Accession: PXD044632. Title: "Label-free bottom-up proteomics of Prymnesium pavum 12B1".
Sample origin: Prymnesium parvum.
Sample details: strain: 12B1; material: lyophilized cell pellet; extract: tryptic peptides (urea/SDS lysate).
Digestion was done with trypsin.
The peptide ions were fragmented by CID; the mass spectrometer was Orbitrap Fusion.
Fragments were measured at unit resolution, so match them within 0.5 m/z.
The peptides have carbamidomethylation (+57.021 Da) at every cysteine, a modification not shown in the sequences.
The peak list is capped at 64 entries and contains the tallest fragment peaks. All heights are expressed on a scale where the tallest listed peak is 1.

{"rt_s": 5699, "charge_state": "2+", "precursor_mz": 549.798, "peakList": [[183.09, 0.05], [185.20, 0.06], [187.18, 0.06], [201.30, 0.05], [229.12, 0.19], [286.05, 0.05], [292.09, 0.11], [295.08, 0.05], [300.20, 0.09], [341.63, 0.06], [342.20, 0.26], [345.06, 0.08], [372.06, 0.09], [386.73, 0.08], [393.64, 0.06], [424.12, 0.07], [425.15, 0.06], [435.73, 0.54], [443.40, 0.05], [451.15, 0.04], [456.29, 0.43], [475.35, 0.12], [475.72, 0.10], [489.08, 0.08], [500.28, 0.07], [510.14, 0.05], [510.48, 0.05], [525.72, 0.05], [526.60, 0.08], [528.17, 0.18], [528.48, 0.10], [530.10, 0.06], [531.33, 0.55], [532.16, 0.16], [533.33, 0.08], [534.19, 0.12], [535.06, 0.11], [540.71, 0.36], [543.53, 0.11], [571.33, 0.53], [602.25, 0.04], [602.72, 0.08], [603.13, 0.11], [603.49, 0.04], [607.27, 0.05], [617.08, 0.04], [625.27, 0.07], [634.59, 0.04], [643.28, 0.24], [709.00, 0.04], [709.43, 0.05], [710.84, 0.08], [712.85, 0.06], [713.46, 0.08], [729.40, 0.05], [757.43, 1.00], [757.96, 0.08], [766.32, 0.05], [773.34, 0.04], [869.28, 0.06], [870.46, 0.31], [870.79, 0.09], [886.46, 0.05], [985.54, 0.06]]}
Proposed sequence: IDIWDPALR
Certainty: 0.99
Share of listed intensity explained: 51%; Measured neutral mass: 1097.581 Da; Order not fixed by the main ion series: P6-R9
Marked peaks: {"y6": 757.43, "y7 2+": 435.73, "y5": 571.33, "y4": 456.29, "parent-H2O 2+": 540.71, "y7": 870.46, "b3": 342.20, "b5": 643.28, "b2": 229.12, "b4": 528.17, "a4": 500.28, "b5-H2O": 625.27, "y8": 985.54}